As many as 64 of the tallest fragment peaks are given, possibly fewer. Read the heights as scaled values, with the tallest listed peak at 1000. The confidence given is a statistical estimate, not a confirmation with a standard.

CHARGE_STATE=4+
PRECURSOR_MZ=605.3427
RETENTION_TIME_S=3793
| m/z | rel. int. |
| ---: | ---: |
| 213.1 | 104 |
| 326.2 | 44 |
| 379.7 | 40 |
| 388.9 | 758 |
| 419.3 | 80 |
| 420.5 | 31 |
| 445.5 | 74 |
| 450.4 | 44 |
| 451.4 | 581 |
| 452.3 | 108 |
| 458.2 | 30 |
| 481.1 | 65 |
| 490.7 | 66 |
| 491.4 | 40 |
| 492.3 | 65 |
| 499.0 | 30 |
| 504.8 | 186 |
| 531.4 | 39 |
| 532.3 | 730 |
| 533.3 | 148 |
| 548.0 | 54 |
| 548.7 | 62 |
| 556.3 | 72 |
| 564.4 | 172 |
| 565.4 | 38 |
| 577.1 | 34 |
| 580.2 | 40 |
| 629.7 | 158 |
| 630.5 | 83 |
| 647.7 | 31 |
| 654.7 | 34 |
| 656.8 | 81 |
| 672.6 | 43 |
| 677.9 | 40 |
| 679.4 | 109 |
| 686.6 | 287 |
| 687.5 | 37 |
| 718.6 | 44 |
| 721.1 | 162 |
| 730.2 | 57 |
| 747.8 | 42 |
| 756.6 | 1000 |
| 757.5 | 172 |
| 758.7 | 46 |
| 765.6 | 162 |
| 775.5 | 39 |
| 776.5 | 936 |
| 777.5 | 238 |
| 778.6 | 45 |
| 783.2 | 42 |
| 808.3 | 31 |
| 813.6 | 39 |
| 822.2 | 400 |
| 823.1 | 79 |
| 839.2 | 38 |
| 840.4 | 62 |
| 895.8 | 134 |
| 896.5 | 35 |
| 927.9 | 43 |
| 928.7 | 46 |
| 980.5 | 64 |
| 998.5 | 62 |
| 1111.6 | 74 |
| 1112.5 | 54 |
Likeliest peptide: (itraq8)-NLPPQEQM(ox)ISALPDIK(itraq8), 0.99
PTMs: an iTRAQ 8-plex tag on the N-terminus, oxidation on M8 and an iTRAQ 8-plex tag on K16
Mass error: -1.3 ppm
Matched intensity: 73%
Cleavages seen: 13 of 15
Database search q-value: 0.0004
From protein: Protein phosphatase 1G (Ppm1g, F1LNI5)
Residues whose order the peaks leave open: P4-Q5, S10-A11
Assigned peaks: y1 = 451.4, y2 = 564.4, y3 = 679.4, y4 = 776.5, y4++ = 388.9, y10++ = 718.6, y11++ = 783.2, y13++ = 895.8, b1 = 419.3, b2 = 532.3, b7 = 1111.6, b8++ = 629.7, b9++ = 686.6, b11++ = 765.6, b12++ = 822.2, b10-H2O++ = 721.1, b11-H2O++ = 756.6, b1 M+1 = 420.5, y1 M+1 = 452.3, b2 M+1 = 533.3, y2 M+1 = 565.4, y4 M+1 = 777.5, b7 M+1 = 1112.5

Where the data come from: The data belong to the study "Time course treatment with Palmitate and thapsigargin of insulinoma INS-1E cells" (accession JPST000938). Source organism: Rattus rattus. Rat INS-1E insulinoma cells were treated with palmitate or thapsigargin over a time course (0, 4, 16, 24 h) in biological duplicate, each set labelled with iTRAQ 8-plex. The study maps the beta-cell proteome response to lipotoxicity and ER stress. Proteins were proteolysed with trypsin. Data were collected with CID fragmentation on LTQ Orbitrap Velos. Low-resolution MS/MS; allow 0.5 m/z on fragment masses.